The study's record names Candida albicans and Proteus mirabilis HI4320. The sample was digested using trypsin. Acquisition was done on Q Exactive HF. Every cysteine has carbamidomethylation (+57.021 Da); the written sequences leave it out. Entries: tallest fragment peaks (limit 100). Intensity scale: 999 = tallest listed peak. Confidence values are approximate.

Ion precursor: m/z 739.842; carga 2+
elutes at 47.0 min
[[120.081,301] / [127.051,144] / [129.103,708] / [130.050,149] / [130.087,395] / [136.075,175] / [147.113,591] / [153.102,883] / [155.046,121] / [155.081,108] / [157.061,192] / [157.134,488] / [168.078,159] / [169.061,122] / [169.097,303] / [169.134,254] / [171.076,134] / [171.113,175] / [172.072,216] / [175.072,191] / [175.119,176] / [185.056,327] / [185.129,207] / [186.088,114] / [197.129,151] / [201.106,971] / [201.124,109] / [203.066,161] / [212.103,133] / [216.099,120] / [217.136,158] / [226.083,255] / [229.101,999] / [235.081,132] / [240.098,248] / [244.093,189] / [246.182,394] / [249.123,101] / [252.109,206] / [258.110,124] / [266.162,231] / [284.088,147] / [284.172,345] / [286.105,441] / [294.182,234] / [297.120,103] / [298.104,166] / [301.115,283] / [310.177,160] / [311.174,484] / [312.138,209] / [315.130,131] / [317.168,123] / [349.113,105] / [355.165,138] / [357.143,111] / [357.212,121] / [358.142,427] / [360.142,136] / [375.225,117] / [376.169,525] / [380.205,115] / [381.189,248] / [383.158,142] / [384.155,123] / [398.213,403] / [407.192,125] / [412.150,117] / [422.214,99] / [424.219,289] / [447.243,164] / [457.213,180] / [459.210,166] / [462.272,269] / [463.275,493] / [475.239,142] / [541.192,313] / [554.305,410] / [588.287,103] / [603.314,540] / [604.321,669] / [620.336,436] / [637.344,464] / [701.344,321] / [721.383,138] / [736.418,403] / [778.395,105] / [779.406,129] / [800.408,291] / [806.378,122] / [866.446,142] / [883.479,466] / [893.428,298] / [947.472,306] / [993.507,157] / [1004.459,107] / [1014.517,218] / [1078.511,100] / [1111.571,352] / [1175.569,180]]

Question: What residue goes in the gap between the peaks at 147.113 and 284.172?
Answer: Observed 137.059, residue mass 137.059, matched to histidine (H).

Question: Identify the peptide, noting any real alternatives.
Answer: DSTPMFVM(ox)GVNHK, almost certain, 99%

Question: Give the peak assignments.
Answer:
147.11 → y1+
284.17 → y2+
398.21 → y3+
554.31 → y5+
701.34 → y6+
800.41 → y7+
947.47 → y8+
1078.51 → y9+
1175.57 → y10+
588.29 → y10++
203.07 → b2+
129.10 → y1-H2O+
130.09 → y1-NH3+
266.16 → y2-H2O+
380.21 → y3-H2O+
381.19 → y3-NH3+
637.34 → y6-CH4SO+
883.48 → y8-CH4SO+
1014.52 → y9-CH4SO+
1111.57 → y10-CH4SO+
185.06 → b2-H2O+
286.11 → b3-H2O+
383.16 → b4-H2O+
175.07 → a2+
376.17 → internal PMF
475.24 → internal PMFV
120.08 → F immonium

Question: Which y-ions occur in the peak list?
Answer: y1, y2, y3, y5, y6, y7, y8, y9 and y10.

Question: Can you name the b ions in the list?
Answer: b2.